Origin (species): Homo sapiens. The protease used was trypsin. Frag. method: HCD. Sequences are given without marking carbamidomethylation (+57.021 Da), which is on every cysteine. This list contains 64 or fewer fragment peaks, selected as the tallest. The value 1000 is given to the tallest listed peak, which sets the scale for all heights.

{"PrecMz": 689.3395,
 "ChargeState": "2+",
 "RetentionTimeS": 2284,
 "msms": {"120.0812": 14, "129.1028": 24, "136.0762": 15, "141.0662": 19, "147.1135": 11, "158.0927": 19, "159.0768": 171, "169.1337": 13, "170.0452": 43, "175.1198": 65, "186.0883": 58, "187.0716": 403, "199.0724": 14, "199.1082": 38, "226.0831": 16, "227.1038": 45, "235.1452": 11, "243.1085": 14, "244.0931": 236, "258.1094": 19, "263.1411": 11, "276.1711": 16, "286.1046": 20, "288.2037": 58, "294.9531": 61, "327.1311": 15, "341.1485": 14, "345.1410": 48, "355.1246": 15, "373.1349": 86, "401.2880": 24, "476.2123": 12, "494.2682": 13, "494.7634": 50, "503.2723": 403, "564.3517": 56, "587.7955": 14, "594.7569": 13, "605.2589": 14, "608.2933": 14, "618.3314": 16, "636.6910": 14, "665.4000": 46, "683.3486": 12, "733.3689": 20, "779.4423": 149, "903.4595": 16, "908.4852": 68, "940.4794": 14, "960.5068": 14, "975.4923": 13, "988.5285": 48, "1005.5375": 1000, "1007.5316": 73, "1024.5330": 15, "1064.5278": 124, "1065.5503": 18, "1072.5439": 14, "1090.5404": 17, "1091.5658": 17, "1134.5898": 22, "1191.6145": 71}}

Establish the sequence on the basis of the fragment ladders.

Since the precursor at m/z 689.3395 has charge 2+, its neutral mass is 1376.664 Da.

y ions: C-terminus first, starting mass water plus a proton (19.018):
y1 175.1198: +156.1020 = R
y2 288.2037: +113.0839 = L/I
y3 401.2880: +113.0843 = L/I
y4 564.3517: +163.0637 = Y
y5 665.4000: +101.0483 = T
y6 779.4423: +114.0423 = N
y7 908.4852: +129.0429 = E
y8 1005.5375: +97.0523 = P
y9 1134.5898: +129.0523 = E
Remaining mass between the last y ion and MH+: 243.08 = a gap that fits D + Q, or E + N, or G + W (order open)

For the b series, read from the N-terminus and start from a proton (1.007):
b(n) 187.0716: +186.0643 = a gap that fits W, or A + D, or E + G (order open)
b(n) 244.0931: +57.0215 = G
b(n) 373.1349: +129.0418 = E

Together the steps give [gap 186.0643]GEPENTYLLR, with each open stretch written as its mass. L = Leu or Ile.

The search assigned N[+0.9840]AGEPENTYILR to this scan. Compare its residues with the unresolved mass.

186.0643: N[+0.9840]A, 186.064 by calculation
Total: 1376.657 Da calculated, 1376.664 Da from the precursor.

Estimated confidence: 0.99
Interpreted peaks: 175.1198 is y1 +R, 288.2037 is y2 +L, 401.2880 is y3 +I, 564.3517 is y4 +Y, 665.4000 is y5 +T, 779.4423 is y6 +N, 908.4852 is y7 +E, 1005.5375 is y8 +P, 503.2723 is y8(2+), 1134.5898 is y9 +E, 187.0716 is b2 +N[+0.9840]A, 244.0931 is b3 +G, 373.1349 is b4 +E, 158.0927 is y1-NH3, 494.2682 is y8-H2O(2+), 494.7634 is y8-NH3(2+), 587.7955 is y10-NH3(2+), 170.0452 is b2-NH3, 226.0831 is b3-H2O, 355.1246 is b4-H2O, 159.0768 is a2, 345.1410 is a4, 199.1082 is internal EP-CO, 227.1038 is internal EP, 258.1094 is internal AGE, 341.1485 is internal PEN, 605.2589 is internal PENTY, 136.0762 is Imm-Y